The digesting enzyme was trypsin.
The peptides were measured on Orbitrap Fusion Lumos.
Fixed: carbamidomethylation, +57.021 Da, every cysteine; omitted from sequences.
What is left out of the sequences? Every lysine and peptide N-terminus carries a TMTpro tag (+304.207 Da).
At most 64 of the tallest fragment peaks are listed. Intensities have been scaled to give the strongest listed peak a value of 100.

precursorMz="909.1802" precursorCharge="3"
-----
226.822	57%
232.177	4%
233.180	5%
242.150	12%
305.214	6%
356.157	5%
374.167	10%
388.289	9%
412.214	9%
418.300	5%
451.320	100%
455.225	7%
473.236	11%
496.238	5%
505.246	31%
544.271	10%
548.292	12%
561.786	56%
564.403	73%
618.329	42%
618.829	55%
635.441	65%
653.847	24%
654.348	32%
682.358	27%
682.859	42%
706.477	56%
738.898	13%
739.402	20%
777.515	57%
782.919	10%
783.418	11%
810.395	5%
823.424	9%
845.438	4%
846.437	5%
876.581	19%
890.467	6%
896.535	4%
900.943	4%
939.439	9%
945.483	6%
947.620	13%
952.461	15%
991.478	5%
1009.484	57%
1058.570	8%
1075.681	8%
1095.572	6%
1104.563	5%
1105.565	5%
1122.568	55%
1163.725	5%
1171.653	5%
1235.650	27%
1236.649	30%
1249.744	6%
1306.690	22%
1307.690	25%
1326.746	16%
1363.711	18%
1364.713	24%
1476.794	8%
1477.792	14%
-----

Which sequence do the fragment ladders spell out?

The neutral mass is 2724.519 Da for the 3+ precursor at m/z 909.1802.

Take water plus a proton (19.018) as the start and read the y series from the C-terminus:
y1 451.320: +432.302 = K(+304.21)
y2 564.403: +113.083 = L/I
y3 635.441: +71.038 = A
y4 706.477: +71.036 = A
y5 777.515: +71.038 = A
y6 876.581: +99.066 = V
y7 947.620: +71.039 = A
y ion 1075.681: +128.061 = a gap, perhaps Q, or A + G
y ion 1249.744: +174.063 = perhaps S + S
MH+ minus the last y ion: 1475.78 = a gap, not read here

b ions read from the N-terminal end; the starting point is a proton (1.007):
b1 418.300: +417.293 = L/I with the terminal +304.21
b ion 823.424: +405.124 = a gap, not read here
b ion 952.461: +129.037 = E
b ion 1009.484: +57.023 = G
b ion 1122.568: +113.084 = L/I
b ion 1235.650: +113.082 = L/I
b ion 1306.690: +71.040 = A
b ion 1363.711: +57.021 = G
b ion 1476.794: +113.083 = L/I

Partial sequence: L<405.124>EGLLAGL<174.063><128.061>AVAAALK. L = Leu or Ile.

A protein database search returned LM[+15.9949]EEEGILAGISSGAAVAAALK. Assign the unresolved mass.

M[+15.9949]EE weighs 405.121, for the gap of 405.124.
SS weighs 174.064, for the gap of 174.063.
GA weighs 128.059, for the gap of 128.061.
Calculated mass 2724.523 Da; observed 2724.519 Da.

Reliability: near certain
Peak identities: 451.320 is y1, 564.403 is y2, 635.441 is y3, 706.477 is y4, 777.515 is y5, 876.581 is y6, 947.620 is y7, 1075.681 is y9, 1249.744 is y11, 418.300 is b1, 823.424 is b4, 952.461 is b5, 1009.484 is b6, 1122.568 is b7, 1235.650 is b8, 1306.690 is b9, 1363.711 is b10, 1476.794 is b11, 945.483 is b6-CH4SO, 991.478 is b6-H2O, 1058.570 is b7-CH4SO, 1104.563 is b7-H2O, 1171.653 is b8-CH4SO, 242.150 is int LAG, 305.214 is whole tag, 1105.565 is b7-H2O M+1, 1236.649 is b8 M+1, 1307.690 is b9 M+1, 1364.713 is b10 M+1, 1477.792 is b11 M+1